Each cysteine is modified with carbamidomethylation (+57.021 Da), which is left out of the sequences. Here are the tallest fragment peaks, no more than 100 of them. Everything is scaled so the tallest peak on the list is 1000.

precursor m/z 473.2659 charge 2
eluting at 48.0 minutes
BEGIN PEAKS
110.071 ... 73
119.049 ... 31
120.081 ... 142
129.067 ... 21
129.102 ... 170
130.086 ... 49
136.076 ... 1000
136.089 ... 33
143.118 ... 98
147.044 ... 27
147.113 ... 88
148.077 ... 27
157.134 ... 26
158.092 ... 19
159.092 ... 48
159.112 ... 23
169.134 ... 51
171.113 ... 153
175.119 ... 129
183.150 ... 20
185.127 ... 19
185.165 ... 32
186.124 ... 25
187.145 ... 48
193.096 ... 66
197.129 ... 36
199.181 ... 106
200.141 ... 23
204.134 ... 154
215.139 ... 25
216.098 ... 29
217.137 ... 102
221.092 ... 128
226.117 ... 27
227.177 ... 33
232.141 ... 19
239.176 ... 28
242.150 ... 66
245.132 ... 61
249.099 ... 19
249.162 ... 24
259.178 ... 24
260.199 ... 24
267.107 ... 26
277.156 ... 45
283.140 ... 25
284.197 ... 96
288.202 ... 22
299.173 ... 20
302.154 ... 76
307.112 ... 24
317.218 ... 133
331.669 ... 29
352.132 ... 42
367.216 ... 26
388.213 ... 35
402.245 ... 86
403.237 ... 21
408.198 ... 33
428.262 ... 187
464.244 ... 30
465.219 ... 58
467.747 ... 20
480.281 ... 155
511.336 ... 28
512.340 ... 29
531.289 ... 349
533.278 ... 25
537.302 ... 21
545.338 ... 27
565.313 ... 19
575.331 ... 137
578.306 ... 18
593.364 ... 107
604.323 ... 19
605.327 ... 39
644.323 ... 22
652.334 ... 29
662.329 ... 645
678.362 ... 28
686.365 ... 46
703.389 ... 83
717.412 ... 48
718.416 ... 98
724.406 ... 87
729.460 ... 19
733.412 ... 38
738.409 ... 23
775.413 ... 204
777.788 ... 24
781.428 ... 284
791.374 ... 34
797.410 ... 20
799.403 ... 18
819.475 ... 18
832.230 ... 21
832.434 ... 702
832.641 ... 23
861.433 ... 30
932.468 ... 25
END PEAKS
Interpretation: LGLMENLR (0.99)
Elemental formula: C40H72N12O12S
Precursor error: +6.2 ppm
Share of listed intensity explained: 34%
Protein match: Unconventional myosin-Ic (Myo1c, Q9WTI7)
Residues: 649-656
Organism: Mus musculus
Specificity: one end was not made by the enzyme
Order taken from the database: none
Interpreted peaks: y7 at 832.434; y5 at 662.329; y4 at 531.289; y6 at 775.413; b2 at 171.113; y1 at 175.119; a2 at 143.118; b3 at 284.197; y3 at 402.245; GLM internal at 302.154; y6++ at 388.213; y5++ at 331.669; y5-H2O at 644.323; y2 at 288.202; y1-NH3 at 158.092

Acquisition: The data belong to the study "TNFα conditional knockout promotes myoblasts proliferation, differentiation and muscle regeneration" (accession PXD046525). The sample was prepared from Mus musculus. Conditions of this sample: material: primary myoblasts; genotype: floxed control (Tnf flox); time: 2 days differentiation; extract: cytoplasmic protein fraction. Proteins were subjected to digestion with trypsin. Which instrument and fragmentation? Orbitrap Exploris 480 and HCD.